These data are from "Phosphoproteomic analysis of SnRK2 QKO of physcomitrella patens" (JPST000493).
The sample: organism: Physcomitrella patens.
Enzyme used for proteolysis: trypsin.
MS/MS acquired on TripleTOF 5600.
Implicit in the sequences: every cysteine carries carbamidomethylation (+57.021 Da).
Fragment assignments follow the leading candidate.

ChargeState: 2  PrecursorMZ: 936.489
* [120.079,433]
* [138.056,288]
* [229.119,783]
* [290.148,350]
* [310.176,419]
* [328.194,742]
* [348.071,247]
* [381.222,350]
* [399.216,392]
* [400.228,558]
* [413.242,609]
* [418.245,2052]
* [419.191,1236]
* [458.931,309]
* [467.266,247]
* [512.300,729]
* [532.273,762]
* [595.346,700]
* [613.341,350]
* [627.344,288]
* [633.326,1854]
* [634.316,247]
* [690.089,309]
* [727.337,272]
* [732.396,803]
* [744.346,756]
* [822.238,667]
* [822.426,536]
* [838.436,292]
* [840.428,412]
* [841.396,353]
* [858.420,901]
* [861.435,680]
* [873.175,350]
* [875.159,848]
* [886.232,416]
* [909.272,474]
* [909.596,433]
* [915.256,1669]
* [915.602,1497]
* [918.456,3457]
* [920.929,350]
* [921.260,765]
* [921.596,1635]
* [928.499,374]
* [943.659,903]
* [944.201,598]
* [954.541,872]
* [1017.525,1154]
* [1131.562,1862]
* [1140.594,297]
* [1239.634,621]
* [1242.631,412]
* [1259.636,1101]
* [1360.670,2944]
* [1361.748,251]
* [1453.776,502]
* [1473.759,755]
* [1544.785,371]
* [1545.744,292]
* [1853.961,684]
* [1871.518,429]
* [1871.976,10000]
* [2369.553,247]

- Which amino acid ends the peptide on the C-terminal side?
  Residue: arginine (R).

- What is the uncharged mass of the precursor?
  Result 1870.963 Da; calc: (m/z − 1.00728) × 2.

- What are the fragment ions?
  m/z 290.148: y2
m/z 419.191: y3
m/z 532.273: y4
m/z 633.326: y5
m/z 732.396: y6
m/z 861.435: y7
m/z 918.456: y8
m/z 1017.525: y9
m/z 1131.562: y10
m/z 1259.636: y11
m/z 1360.670: y12
m/z 1473.759: y13
m/z 1544.785: y14
m/z 822.426: y15++
m/z 229.119: b2
m/z 399.216: b4
m/z 512.300: b5
m/z 954.541: b9
m/z 1140.594: b11
m/z 1239.634: b12
m/z 1453.776: b14
m/z 310.176: b3-H2O
m/z 595.346: b6-H2O
m/z 838.436: b8-NH3
m/z 1871.976: p

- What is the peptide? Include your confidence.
  EVVALTQNVGEVTIEDR
Match probability: 99%

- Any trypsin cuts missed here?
  Missed sites: 0.

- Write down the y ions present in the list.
  y2, y3, y4, y5, y6, y7, y8, y9, y10, y11, y12, y13, y14 and y15.